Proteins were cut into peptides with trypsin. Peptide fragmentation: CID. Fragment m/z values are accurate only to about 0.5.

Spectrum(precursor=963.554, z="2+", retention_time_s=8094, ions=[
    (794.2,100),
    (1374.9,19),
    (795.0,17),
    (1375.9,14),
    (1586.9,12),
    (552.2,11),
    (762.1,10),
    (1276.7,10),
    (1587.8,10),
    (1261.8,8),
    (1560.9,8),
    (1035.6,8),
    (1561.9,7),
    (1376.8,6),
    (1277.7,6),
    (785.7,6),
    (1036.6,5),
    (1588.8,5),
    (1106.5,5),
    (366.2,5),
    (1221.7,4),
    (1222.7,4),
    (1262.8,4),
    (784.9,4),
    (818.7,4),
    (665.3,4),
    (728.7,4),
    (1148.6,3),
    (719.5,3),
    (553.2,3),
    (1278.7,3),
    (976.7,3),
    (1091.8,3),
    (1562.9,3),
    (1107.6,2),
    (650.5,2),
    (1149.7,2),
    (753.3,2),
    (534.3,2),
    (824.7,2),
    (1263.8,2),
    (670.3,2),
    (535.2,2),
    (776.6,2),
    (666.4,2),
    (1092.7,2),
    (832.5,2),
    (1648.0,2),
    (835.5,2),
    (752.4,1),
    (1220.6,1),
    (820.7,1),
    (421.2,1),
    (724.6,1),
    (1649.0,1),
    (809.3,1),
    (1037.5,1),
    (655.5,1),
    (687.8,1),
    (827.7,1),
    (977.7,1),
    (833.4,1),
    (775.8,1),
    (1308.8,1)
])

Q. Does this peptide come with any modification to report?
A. Yes, the peptide has oxidation on M16.

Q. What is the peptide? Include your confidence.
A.
  ILIPNVGLRDGLIWSM(ox)L (99%)

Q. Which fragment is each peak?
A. 794.2 y14²⁺; 1374.9 b13; 1586.9 y14; 552.2 y4; 1276.7 y11; 1587.8 y14+i; 1261.8 b12; 1560.9 b14; 1561.9 b14+i; 1277.7 y11+i; 1106.5 y9; 366.2 y3; 1262.8 b12+i; 665.3 y5; 1148.6 b11; 553.2 y4+i; 976.7 b9; 1091.8 b10; 1107.6 y9+i; 650.5 b6; 1149.7 b11+i; 666.4 y5+i; 1092.7 b10+i; 1648.0 b15; 835.5 y7; 1649.0 b15+i; 977.7 b9+i

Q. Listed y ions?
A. y3, y4, y5, y7, y9, y11 and y14.

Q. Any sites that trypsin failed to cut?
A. The chain stayed uncut after R9, which makes 1.